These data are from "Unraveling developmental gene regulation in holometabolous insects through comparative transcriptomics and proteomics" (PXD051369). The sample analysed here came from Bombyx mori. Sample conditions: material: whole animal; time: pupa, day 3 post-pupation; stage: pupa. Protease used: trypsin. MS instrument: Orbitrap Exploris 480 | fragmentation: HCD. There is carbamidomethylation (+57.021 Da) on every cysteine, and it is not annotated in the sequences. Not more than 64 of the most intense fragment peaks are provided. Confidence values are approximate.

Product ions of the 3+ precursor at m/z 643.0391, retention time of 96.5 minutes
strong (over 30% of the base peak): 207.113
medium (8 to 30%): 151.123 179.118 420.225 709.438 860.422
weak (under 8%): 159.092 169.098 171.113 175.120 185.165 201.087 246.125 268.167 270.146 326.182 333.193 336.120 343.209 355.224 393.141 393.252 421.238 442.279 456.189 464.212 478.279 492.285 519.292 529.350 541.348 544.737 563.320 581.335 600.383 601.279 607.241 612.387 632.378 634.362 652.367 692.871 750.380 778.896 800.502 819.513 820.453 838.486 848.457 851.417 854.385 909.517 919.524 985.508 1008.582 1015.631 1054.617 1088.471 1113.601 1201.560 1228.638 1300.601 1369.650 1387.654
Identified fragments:
m/z 175.120: y1 +R
m/z 343.209: y3 +PA
m/z 442.279: y4 +V
m/z 541.348: y5 +V
m/z 612.387: y6 +A
m/z 709.438: y7 +P
m/z 355.224: y7²⁺
m/z 838.486: y8 +E
m/z 909.517: y9 +A
m/z 1008.582: y10 +V
m/z 581.335: b6
m/z 652.367: b7 +A
m/z 820.453: b9 +PA
m/z 919.524: b10 +V
m/z 326.182: y3-NH3
m/z 492.285: b5-H2O
m/z 563.320: b6-H2O
m/z 634.362: b7-H2O
m/z 268.167: PAV internal
Best hit: EPLVAAAPAVVAEPAVVPAR, probability 99%
Modifications: none | Precursor error: +0.8 ppm | Matched intensity: 22% | Bond coverage: 12 of 19 | Precursor neutral mass: 1926.095 Da